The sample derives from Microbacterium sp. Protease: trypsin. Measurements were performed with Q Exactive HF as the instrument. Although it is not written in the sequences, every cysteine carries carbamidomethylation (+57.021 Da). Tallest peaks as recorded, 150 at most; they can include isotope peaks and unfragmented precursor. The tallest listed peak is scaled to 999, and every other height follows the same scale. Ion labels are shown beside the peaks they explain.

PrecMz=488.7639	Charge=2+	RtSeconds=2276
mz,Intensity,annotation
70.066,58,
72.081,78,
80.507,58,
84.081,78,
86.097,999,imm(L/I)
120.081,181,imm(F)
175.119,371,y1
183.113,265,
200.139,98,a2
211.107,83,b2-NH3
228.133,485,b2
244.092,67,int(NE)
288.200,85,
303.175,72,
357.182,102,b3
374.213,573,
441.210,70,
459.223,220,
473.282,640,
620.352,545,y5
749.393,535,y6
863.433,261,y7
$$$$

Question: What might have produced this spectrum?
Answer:
1. LNEIGQFR [high]

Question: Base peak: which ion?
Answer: Peak at m/z 86.097, assigned imm(L/I): the immonium ion of leucine or isoleucine.

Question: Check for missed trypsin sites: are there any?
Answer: No site was missed.